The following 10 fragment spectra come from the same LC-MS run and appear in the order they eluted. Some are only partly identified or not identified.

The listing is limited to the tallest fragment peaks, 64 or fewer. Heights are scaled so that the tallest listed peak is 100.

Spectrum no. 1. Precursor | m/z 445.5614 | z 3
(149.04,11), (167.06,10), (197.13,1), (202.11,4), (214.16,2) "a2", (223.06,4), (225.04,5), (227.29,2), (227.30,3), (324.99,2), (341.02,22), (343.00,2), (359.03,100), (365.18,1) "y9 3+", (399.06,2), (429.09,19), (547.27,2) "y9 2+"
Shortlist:
1) QIPFDTTNN[+0.9840]RK (prob. 10%)
2) QIPFDTTN[+0.9840]NRK (prob. 10%)
3) QIPFDTTNNR[+0.9840]K (prob. 5%)
These differ only in where the modification sits.
Precursor neutral mass: 1333.662 Da

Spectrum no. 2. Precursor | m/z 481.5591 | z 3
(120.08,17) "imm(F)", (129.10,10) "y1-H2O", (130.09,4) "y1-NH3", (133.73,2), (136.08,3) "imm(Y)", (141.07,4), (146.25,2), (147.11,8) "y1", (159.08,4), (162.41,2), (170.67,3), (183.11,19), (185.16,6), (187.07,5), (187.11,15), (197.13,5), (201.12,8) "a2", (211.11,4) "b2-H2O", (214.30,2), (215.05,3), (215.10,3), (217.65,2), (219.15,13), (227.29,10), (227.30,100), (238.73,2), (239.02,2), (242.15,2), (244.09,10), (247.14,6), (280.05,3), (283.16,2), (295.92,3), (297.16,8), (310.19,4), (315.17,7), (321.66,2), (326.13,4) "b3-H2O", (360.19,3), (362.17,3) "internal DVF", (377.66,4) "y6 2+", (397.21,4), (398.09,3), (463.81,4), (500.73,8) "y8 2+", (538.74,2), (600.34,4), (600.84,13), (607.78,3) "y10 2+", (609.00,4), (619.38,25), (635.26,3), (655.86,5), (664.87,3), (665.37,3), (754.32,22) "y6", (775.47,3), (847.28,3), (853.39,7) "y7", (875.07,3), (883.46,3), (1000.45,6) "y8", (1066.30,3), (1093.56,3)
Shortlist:
1) EVDVFVSM[+15.9949]GYH[+15.9949]K (prob. 35%)
Precursor neutral mass: 1441.655 Da

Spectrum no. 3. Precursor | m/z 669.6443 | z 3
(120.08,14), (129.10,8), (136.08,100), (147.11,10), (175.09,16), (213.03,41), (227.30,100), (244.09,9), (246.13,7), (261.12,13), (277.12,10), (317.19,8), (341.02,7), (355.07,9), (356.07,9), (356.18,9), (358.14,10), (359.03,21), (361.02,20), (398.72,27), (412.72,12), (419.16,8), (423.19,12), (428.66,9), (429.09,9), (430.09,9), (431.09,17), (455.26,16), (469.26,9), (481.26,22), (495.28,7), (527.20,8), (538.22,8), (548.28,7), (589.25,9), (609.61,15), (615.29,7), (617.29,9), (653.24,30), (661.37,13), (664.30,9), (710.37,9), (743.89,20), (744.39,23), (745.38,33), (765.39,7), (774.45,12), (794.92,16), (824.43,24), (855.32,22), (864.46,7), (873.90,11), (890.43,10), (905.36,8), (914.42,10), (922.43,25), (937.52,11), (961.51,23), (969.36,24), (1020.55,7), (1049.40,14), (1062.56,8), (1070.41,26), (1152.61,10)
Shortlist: unknown
Precursor neutral mass: 2005.911 Da

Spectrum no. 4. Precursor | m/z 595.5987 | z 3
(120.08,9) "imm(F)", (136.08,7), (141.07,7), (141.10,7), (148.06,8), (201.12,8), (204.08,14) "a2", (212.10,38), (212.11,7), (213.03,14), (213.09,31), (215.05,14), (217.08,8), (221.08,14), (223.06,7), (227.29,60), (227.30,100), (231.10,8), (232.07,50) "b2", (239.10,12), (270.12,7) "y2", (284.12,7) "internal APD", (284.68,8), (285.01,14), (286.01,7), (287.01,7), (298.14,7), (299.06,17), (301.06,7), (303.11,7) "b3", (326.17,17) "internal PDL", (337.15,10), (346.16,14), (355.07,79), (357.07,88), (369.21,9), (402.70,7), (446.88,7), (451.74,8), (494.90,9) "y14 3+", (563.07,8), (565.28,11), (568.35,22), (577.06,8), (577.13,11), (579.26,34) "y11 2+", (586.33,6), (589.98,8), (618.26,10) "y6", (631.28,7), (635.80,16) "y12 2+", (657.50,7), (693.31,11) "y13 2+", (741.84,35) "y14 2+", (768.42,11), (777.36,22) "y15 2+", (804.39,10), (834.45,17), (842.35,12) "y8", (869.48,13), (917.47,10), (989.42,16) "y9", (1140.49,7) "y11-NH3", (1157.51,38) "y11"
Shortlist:
1) AC[+57.0215]APDLPAFSHGGFSHN (prob. 99%)
Share of listed intensity explained: 29%; Bonds covered: 9 of 16; Precursor neutral mass: 1783.774 Da; Peptide ends: one end was not made by the enzyme; Residues whose order the peaks leave open: A1-C2, P7-A8, S10-H11, G12-S15, H16-N17

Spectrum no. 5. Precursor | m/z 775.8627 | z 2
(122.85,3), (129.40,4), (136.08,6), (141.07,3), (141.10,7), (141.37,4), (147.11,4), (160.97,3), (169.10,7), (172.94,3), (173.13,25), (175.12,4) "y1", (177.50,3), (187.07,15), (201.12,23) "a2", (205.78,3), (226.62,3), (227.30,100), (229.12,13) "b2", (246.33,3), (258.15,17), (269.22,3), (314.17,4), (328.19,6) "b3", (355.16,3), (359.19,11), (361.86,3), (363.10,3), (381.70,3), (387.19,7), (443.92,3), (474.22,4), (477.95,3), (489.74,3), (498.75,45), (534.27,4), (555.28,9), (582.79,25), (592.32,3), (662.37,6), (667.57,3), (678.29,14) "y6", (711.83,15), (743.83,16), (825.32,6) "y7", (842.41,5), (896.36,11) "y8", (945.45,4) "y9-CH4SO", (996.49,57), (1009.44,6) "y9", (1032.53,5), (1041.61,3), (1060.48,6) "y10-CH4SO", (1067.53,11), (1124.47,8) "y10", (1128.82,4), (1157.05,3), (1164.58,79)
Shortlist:
1) EVVVDLAM[+15.9949]PM[+31.9898]ADGR (prob. 35%)
Precursor neutral mass: 1549.711 Da

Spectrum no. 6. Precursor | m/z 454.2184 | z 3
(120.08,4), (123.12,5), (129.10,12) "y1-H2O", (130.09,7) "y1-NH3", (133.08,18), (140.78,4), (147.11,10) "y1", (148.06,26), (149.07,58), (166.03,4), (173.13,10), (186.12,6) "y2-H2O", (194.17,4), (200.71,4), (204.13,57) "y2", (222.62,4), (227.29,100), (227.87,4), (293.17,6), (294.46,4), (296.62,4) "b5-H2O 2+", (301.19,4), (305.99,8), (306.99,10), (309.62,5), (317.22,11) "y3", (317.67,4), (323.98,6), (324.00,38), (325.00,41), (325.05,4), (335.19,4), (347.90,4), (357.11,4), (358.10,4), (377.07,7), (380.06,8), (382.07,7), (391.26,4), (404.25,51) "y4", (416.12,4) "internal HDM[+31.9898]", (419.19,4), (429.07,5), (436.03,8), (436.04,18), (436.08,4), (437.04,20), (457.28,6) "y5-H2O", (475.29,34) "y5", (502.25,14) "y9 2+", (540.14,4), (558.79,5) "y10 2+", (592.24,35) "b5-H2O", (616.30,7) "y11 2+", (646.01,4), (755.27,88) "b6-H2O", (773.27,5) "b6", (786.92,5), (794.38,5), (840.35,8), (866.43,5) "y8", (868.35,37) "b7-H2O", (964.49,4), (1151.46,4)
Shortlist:
1) EDLHDM[+31.9898]LASLGK (prob. 90%)
Share of listed intensity explained: 44%; Bonds covered: 10 of 11; Precursor neutral mass: 1359.633 Da; Residues whose order the peaks leave open: D5-M6

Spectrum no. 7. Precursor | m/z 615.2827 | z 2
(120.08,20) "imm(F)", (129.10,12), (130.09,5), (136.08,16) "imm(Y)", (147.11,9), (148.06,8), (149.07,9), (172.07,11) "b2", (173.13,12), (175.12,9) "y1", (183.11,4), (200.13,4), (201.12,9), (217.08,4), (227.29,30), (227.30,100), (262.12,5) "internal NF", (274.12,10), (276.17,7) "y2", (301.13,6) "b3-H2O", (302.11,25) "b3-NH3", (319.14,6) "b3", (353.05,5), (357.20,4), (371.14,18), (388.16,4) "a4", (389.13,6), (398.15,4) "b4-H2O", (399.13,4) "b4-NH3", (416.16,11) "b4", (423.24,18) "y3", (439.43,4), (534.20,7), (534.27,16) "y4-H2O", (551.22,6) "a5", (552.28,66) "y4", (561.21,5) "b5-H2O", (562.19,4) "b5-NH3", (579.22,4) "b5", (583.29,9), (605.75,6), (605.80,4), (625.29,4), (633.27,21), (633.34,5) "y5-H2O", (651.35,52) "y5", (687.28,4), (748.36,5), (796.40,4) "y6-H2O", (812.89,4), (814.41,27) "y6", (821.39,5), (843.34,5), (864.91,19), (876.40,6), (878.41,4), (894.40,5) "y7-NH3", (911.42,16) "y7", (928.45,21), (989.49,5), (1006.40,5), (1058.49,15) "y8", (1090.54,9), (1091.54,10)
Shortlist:
1) GNFN[-17.0265]YVEFTR (prob. 75%)
Precursor neutral mass: 1228.551 Da

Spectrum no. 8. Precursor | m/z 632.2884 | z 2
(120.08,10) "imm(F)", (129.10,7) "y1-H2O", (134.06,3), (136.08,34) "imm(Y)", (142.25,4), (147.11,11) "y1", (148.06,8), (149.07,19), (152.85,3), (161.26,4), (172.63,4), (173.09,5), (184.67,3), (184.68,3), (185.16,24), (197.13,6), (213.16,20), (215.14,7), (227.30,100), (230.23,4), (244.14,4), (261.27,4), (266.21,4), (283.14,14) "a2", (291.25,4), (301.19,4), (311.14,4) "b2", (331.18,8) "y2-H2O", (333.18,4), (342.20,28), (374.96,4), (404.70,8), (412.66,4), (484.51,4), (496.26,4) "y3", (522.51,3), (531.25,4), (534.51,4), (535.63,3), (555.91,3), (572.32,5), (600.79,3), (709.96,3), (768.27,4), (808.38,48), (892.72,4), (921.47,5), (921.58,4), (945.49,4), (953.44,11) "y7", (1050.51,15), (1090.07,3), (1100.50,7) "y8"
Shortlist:
1) YFDDQVFW[+15.9949]K (prob. 65%)
Precursor neutral mass: 1262.562 Da

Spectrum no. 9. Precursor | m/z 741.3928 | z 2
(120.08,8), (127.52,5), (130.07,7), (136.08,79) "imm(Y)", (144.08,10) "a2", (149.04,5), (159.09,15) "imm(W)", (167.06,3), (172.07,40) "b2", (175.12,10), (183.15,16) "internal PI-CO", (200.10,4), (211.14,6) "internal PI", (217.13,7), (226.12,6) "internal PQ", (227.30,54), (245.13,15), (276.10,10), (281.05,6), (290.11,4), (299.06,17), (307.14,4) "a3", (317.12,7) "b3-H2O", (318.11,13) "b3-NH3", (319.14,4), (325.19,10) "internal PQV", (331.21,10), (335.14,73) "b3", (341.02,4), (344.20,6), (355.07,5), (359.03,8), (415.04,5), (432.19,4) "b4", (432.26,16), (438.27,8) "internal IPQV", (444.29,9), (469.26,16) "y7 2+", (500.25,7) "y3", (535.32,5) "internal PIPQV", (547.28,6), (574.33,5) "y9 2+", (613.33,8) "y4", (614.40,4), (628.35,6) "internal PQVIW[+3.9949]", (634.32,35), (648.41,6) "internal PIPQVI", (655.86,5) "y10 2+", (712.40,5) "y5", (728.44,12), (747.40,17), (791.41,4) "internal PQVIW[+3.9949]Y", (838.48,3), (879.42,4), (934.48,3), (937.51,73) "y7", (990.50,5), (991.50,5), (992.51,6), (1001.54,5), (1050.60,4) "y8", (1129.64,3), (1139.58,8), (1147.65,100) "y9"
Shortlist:
1) NGYPIPQVIW[+3.9949]YK (prob. 90%)
Share of listed intensity explained: 61%; Bonds covered: 7 of 11; Precursor neutral mass: 1480.771 Da; Residues whose order the peaks leave open: N1-G2, P6-Q7, W10-K12

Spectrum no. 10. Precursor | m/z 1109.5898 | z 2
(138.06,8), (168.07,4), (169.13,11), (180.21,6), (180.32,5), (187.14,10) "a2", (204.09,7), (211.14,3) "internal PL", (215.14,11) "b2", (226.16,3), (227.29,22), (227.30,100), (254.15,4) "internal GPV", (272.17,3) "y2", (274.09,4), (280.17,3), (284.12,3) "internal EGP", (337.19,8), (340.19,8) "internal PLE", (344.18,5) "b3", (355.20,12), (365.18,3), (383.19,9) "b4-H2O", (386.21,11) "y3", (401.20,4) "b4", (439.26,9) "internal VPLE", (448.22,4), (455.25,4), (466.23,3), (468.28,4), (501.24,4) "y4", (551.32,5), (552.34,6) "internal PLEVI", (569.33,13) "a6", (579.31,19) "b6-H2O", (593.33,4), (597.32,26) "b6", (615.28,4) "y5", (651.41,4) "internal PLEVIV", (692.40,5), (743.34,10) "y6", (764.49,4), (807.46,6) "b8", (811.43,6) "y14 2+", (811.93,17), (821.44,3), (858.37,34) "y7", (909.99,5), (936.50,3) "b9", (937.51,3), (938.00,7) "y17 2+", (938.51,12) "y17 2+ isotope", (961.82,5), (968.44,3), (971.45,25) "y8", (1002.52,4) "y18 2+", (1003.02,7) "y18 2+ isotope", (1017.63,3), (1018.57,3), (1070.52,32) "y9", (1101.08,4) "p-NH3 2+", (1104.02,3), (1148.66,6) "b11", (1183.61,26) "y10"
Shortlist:
1) TLEGPVPLEVIVIDQNDNRP (prob. 99%)
Share of listed intensity explained: 55%; Bonds covered: 15 of 19; Precursor neutral mass: 2217.165 Da; Peptide ends: one end was not made by the enzyme; Residues whose order the peaks leave open: T1-L2, P5-V6, P7-L8, R19-P20

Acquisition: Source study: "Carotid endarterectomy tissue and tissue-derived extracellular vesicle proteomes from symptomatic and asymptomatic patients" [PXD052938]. Sample: Homo sapiens. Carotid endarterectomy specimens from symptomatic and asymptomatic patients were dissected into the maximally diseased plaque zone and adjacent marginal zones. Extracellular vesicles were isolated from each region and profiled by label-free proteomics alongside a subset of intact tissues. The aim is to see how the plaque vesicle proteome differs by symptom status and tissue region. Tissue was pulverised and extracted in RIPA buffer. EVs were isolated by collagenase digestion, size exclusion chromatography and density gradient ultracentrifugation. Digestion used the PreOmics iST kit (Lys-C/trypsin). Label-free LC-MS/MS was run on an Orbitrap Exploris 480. The protease used was trypsin. The instrument in this experiment was Orbitrap Exploris 480; ions were fragmented by HCD.